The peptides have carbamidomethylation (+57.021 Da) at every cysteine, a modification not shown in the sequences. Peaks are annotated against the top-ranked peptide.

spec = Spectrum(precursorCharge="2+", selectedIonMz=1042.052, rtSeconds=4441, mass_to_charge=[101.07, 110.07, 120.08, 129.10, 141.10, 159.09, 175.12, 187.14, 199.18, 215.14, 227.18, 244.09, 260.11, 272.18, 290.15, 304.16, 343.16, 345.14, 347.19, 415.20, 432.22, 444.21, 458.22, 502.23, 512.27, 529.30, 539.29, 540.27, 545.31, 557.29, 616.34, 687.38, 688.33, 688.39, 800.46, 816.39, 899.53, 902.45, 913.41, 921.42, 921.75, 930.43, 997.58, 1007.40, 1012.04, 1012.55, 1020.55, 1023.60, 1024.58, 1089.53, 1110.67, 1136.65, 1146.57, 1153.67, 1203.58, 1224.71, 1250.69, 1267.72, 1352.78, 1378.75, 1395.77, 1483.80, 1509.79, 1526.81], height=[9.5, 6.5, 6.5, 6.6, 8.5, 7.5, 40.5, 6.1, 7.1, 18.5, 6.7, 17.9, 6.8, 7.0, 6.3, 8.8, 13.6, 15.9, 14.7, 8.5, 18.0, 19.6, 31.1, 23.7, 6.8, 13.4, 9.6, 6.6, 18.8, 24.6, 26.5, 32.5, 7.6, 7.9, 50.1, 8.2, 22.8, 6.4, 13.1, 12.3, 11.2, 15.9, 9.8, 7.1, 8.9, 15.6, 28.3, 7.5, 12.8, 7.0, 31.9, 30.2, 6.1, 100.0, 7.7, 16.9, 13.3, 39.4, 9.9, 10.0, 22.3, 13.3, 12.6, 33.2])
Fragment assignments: 175.12 is y1, 304.16 is y2, 432.22 is y3, 545.31 is y4, 616.34 is y5, 687.38 is y6, 800.46 is y7, 899.53 is y8, 1153.67 is y10, 1267.72 is y11, 1395.77 is y12, 1526.81 is y13, 215.14 is b2, 458.22 is b4, 557.29 is b5, 688.33 is b6, 816.39 is b7, 930.43 is b8, 415.20 is y3-NH3, 1136.65 is y10-NH3, 1250.69 is y11-NH3, 1378.75 is y12-NH3, 1509.79 is y13-NH3, 539.29 is b5-H2O, 540.27 is b5-NH3, 913.41 is b8-NH3, 187.14 is a2, 529.30 is a5, 244.09 is DQ internal, 260.11 is MQ internal, 343.16 is DQV internal, 345.14 is TDQ internal, 444.21 is TDQV internal, 101.07 is imm(Q)
Matches:
  LTDQVMQNPR[Deamidated]VLAALQER: high, 99%
Mods: citrullination on R10 | Chemical formula: C88H151N27O29S | Calculated mass: 2082.0892 Da | Matched intensity: 69% | Bond coverage: 14 of 17 | Measured neutral mass: 2082.089 Da | Order not shown by the fragments: L1-T2, D3-Q4, P9-R10

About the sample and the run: Organism of origin: Homo sapiens. Sample details: material: bladder tissue; method: LC-MS/MS, Q Exactive HF. Digestion enzyme: trypsin. Fragmentation mode: HCD.